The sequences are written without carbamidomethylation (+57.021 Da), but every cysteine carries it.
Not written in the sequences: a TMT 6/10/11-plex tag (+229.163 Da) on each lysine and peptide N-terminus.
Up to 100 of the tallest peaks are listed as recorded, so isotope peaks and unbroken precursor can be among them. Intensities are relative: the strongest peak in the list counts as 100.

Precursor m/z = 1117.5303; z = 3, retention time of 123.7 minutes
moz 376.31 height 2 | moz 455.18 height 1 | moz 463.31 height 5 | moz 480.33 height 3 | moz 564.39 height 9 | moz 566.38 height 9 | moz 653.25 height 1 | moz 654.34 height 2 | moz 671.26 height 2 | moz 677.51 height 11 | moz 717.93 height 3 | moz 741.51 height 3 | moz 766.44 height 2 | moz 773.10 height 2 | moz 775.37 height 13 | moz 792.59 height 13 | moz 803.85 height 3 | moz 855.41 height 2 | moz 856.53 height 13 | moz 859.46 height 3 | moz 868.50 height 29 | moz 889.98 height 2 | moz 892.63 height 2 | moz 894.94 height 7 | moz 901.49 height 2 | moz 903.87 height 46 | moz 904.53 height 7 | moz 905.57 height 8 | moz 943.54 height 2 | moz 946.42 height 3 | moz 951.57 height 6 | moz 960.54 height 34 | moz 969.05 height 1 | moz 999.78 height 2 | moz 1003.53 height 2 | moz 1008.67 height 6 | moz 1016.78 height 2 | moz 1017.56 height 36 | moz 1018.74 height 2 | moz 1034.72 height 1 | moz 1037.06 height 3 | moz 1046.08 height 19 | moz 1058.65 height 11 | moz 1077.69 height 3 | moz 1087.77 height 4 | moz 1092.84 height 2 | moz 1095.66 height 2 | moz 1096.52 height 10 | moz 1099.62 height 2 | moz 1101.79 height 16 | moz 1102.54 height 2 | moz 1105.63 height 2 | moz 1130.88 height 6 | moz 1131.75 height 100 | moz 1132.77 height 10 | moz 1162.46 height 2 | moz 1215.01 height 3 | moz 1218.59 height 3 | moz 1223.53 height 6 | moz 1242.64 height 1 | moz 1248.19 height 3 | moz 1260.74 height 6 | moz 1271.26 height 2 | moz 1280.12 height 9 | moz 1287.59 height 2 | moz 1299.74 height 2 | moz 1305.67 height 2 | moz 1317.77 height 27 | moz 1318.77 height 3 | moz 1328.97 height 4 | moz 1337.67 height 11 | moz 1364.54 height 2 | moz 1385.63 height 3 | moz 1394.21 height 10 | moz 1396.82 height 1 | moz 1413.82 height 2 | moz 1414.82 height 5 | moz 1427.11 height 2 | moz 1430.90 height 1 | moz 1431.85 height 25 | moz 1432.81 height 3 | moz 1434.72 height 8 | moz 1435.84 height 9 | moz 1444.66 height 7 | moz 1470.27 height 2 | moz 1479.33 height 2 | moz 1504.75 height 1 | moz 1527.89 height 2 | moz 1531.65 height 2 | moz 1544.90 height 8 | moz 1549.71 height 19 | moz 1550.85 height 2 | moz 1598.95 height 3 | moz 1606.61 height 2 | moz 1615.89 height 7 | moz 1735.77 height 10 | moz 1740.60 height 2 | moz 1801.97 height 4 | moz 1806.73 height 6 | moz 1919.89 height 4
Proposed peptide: LHGGFDSDCSEDGEALNGEPELDLTSK (confidence 99%)
Mods: only the fixed ones
Mass error: +0.9 ppm
Cleavages seen: 22 of 26
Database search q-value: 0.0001
Protein: GTP-binding protein 1 (GTPBP1, O00178)
Species: Homo sapiens
Observed mass: 3349.569 Da
Fragment ions: 376.31 -> y1, 480.33 -> b2, 564.39 -> y3, 566.38 -> a4 or y8 2+, 677.51 -> y4, 717.93 -> b11 2+, 741.51 -> b5, 775.37 -> b12 2+, 792.59 -> y5, 803.85 -> b13 2+, 856.53 -> b6, 859.46 -> b14-H2O 2+, 868.50 -> b14 2+, 892.63 -> y15-H2O 2+, 894.94 -> b15-H2O 2+, 903.87 -> b15 2+, 905.57 -> y6, 943.54 -> b7, 951.57 -> b16-H2O 2+, 960.54 -> b16 2+, 1008.67 -> b17-H2O 2+, 1017.56 -> b17 2+, 1037.06 -> b18-H2O 2+, 1046.08 -> b18 2+, 1058.65 -> b8, 1101.79 -> b19-H2O 2+, 1131.75 -> y8, 1132.77 -> y8 iso1, 1218.59 -> b9, 1223.53 -> b21 2+, 1248.19 -> y21 2+, 1260.74 -> y9, 1271.26 -> b22-H2O 2+, 1280.12 -> b22 2+, 1305.67 -> b10, 1317.77 -> y10, 1318.77 -> y10 iso1, 1337.67 -> b23 2+, 1394.21 -> b24 2+, 1414.82 -> y11-NH3, 1431.85 -> y11, 1432.81 -> y11 iso1, 1434.72 -> b11, 1435.84 -> b25-H2O 2+, 1444.66 -> b25 2+, 1479.33 -> b26-H2O 2+, 1527.89 -> y12-NH3, 1544.90 -> y12, 1549.71 -> b12, 1550.85 -> b12 iso1, 1598.95 -> y13-NH3, 1615.89 -> y13, 1735.77 -> b14, 1801.97 -> y15, 1806.73 -> b15, 1919.89 -> b16

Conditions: Source organism: Homo sapiens. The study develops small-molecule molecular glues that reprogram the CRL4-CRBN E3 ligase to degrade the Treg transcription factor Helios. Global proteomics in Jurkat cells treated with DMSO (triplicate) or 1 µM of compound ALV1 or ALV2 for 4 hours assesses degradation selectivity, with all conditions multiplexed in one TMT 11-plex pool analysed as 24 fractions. Recorded for this sample: run type: fraction series; strain: Jurkat; material: cells; health: T-cell acute lymphoblastic leukemia cell line; time: 4 hours; tmt channels: vehicle (DMSO) x3, ALV1 1 µM, ALV2 1 µM; fraction: 8. enzyme=trypsin. Run on Orbitrap Fusion Lumos, fragmented with CID. Expect fragment mass errors of up to 0.5 m/z.